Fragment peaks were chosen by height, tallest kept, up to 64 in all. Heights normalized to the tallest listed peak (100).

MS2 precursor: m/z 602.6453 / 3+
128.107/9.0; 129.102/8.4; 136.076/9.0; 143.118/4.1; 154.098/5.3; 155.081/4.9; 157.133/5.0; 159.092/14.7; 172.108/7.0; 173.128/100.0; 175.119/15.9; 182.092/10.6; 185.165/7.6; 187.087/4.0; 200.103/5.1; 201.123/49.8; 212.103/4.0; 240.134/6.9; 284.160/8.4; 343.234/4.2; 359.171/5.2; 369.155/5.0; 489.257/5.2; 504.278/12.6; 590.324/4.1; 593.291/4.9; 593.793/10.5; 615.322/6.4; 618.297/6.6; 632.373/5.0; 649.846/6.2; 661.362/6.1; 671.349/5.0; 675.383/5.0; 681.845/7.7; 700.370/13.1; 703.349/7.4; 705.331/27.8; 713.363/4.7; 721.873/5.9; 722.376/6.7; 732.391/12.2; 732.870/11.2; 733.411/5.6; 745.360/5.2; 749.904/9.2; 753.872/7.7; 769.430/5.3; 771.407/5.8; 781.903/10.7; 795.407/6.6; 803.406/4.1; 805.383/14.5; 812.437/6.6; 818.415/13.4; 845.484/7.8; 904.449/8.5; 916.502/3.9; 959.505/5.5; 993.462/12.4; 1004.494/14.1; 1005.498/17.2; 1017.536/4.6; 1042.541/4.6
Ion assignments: 173.128 -> a2 | 201.123 -> b2 | 175.119 -> y1 | 504.278 -> y4 | 753.872 -> y12++ | 703.349 -> y11++ | 722.376 -> y12-CH4SO++ M+1 | 812.437 -> y6 | 618.297 -> y9++ | 795.407 -> y6-NH3 | 721.873 -> y12-CH4SO++ | 771.407 -> y13-CH4SO++ | 959.505 -> y7 | 745.360 -> y12-NH3++ | 675.383 -> y5 | 671.349 -> y11-CH4SO++ | 1042.541 -> y8-CH4SO | 803.406 -> y13++
Sequence: TVVTGIEM[+15.9949]FHK[+43.0058]SLER
Probability: 0.85
Could also be: anything else (prob. 0.15)
Modifications: oxidation on M8 and carbamylation on K11 | Formula: C78H128N22O25S | Calculated mass: 1804.9142 Da | Error: -0.1 ppm | Bonds covered: 9 of 14 | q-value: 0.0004 | Source protein: Elongation factor Tu, mitochondrial (TUFM, P49411) | Measured neutral mass: 1804.914 Da | Order not shown by the fragments: T1-V2, G5-I6, E7-M8, S12-E14

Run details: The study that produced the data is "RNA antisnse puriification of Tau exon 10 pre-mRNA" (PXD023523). Sample source (organism): Homo sapiens. The sample: strain: SH-SY5Y; material: cells; genotype: stably expressing Tau minigene; treatment: Tau minigene pre-mRNA probe pull-down; extract: RNA antisense purification after UV crosslinking. Peptides were generated by digestion with trypsin. These are HCD spectra acquired on Q Exactive HF.